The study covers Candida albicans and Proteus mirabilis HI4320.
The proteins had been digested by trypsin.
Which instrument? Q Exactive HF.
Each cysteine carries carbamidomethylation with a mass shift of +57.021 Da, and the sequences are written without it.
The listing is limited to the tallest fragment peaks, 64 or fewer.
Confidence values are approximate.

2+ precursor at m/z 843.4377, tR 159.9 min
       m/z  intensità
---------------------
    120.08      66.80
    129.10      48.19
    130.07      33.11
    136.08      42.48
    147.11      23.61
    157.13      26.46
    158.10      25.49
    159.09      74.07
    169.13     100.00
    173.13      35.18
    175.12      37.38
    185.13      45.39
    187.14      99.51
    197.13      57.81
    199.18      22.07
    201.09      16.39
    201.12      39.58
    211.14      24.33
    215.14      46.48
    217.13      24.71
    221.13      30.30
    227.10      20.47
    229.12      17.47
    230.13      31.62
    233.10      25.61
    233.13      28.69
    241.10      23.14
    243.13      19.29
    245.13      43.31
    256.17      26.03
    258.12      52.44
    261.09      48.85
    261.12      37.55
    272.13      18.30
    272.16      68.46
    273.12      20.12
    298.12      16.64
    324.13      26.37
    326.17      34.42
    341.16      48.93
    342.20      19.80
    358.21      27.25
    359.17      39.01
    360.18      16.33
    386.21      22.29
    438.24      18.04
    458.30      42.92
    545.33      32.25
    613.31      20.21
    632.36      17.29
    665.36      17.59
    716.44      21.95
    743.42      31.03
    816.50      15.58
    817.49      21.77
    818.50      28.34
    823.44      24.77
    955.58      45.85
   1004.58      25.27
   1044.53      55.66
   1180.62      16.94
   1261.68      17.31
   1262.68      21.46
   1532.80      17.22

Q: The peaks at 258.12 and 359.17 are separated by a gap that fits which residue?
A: gap=101.05; residue=threonine (T); residue mass=101.05

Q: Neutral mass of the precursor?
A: 1684.861 Da. Working: subtract the proton mass 1.00728 from the m/z, then multiply by 2.

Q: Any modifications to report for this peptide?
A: No, nothing to report.

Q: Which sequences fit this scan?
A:
1. WATFPFLSANIYQK	near certain, 99%

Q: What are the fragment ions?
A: 120.08: Imm-F | 129.10: y1-H2O | 136.08: Imm-Y | 147.11: y1 | 159.09: Imm-W | 230.13: a2 | 258.12: b2 | 272.16: internal LSA | 273.12: internal SAN | 341.16: b3-H2O | 358.21: internal PFL | 359.17: b3 | 438.24: y3 | 665.36: y5 | 823.44: y7 | 1180.62: y10

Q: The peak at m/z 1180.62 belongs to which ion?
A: That's y10 at m/z 1180.62, in other words the last 10 residues (PFLSANIYQK), charge 1+.

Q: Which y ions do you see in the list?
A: y1, y3, y5, y7 and y10.